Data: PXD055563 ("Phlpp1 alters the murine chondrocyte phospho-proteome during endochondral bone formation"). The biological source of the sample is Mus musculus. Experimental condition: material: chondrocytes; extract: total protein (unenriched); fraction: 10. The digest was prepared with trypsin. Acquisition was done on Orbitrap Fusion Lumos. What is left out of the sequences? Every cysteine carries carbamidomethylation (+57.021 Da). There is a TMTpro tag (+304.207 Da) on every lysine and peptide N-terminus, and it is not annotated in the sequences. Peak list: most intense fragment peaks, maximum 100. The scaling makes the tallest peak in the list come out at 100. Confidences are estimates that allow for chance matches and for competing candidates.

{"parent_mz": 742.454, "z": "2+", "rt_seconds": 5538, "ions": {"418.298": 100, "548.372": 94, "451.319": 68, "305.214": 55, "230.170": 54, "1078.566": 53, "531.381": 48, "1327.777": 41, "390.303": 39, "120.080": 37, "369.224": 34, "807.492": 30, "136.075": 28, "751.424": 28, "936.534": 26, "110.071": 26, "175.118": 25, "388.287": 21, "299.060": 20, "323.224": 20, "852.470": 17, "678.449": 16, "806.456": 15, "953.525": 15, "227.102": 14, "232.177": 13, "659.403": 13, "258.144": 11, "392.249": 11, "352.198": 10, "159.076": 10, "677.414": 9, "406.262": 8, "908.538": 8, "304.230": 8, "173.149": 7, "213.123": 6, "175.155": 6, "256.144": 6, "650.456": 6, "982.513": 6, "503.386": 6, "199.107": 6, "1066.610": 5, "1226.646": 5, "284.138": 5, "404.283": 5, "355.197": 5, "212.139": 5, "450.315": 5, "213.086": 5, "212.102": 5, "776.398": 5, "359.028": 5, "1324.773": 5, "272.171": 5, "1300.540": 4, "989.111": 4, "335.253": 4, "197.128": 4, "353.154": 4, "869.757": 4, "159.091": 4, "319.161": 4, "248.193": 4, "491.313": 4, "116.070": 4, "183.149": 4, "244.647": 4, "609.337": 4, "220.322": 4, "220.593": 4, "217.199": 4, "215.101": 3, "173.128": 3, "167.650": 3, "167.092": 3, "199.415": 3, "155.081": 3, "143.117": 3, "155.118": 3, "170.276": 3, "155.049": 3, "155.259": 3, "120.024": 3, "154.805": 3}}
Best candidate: LIFEEPK (prob. 99%)
Modified residues: only the fixed ones | Molecular formula: C58[13C]14H116N10[15N]4O18 | Calculated mass: 1482.8943 Da | Intensity explained: 49% | From protein: E3 ubiquitin-protein ligase TRIM56 (Trim56, Q80VI1) | Neutral mass: 1482.893 Da
Ion assignments: 120.080 immonium F | 199.107 int EP-CO | 227.102 int EP | 305.214 intact tag | 390.303 a1 | 418.298 b1 | 451.319 y1 | 503.386 a2 | 531.381 b2 | 548.372 y2 | 650.456 a3 | 659.403 y3-H2O | 677.414 y3 | 678.449 b3 | 806.456 y4 | 807.492 b4 | 908.538 a5 | 936.534 b5 | 953.525 y5 | 1066.610 y6